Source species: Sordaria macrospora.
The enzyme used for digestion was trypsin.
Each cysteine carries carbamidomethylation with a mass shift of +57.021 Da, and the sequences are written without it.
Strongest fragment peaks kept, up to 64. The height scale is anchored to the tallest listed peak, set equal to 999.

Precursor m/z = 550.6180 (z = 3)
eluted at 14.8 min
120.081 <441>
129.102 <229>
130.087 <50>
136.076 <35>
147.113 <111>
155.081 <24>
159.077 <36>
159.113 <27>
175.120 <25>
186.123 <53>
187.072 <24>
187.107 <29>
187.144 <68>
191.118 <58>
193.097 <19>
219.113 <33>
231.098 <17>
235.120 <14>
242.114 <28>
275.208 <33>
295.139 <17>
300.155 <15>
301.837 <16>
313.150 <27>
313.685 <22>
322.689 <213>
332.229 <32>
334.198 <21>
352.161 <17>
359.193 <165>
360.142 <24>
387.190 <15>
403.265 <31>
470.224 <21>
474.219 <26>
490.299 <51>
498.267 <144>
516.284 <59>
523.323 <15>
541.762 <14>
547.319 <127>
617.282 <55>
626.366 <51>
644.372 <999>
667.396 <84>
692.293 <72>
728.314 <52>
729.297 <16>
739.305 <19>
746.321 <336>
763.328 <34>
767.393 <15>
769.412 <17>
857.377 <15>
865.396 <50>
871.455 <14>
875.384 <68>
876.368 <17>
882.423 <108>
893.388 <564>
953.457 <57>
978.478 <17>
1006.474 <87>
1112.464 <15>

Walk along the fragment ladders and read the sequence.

The precursor's neutral mass is 1648.832 Da, given m/z 550.6180 and charge 3+.

y series, read from the C-terminus, starting from water plus a proton (19.018):
y1 147.113: +128.095 = K
y2 275.208: +128.095 = K
y3 332.229: +57.021 = G
y4 403.265: +71.036 = A
y5 490.299: +87.034 = S
y6 547.319: +57.020 = G
y7 644.372: +97.053 = P
Last y ion to whole peptide (MH+): 1005.47 = a gap, not read here

b ladder from the N-terminus, baseline proton = 1.007:
b? 387.190: +386.183 = a gap, not read here
b? 617.282: +230.092 = possibly E + T, or M + V (order not shown)
b? 746.321: +129.039 = E
b? 893.388: +147.067 = F
b? 1006.474: +113.086 = L/I

Together the steps give [386.183][230.092]EFLPGSAGKK, with each open stretch written as its mass. Mass does not tell L from I, so L stands for either.

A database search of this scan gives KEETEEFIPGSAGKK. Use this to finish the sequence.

The gap of 386.183 is KEE, calculated 386.180.
The gap of 230.092 is TE, calculated 230.090.
Whole peptide: calculated 1648.831 Da, measured 1648.832.

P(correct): 0.99
Fragment assignments: 120.081 is immonium F; 129.102 is y1-H2O; 130.087 is y1-NH3; 147.113 is y1; 155.081 is int(PG); 159.077 is int(SA); 186.123 is int(GK); 231.098 is int(ET); 242.114 is int(PGS); 275.208 is y2; 313.150 is int(PGSA); 313.685 is y7-H2O(2+); 322.689 is y7(2+); 332.229 is y3; 359.193 is a3; 360.142 is int(EET); 387.190 is b3; 403.265 is y4; 470.224 is b4-H2O; 490.299 is y5; 498.267 is int(PGSAGK); 547.319 is y6; 617.282 is b5; 626.366 is y7-H2O; 644.372 is y7; 728.314 is b6-H2O; 729.297 is b6-NH3; 746.321 is b6; 865.396 is a7; 875.384 is b7-H2O; 876.368 is b7-NH3; 893.388 is b7; 978.478 is a8; 1006.474 is b8